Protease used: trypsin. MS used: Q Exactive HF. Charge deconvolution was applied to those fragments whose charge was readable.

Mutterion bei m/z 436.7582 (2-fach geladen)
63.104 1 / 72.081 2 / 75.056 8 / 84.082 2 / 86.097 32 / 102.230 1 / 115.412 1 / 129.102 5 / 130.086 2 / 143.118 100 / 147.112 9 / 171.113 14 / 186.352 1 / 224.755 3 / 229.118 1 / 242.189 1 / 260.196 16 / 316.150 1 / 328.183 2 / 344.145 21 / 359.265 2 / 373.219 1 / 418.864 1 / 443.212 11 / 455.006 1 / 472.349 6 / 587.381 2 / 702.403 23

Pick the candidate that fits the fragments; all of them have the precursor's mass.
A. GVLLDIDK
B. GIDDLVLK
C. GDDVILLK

Candidate B.

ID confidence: almost certain
Labelled peaks:
imm V: 72.081
imm K-NH3: 84.082
imm L/I: 86.097
y1-H2O: 129.102
y1-NH3: 130.086
a2: 143.118
y1: 147.112
b2: 171.113
int. ID: 229.118
y2: 260.196
int. IDD: 344.145
y3: 359.265
int. DDLV: 443.212
y4: 472.349
y5: 587.381
y6: 702.403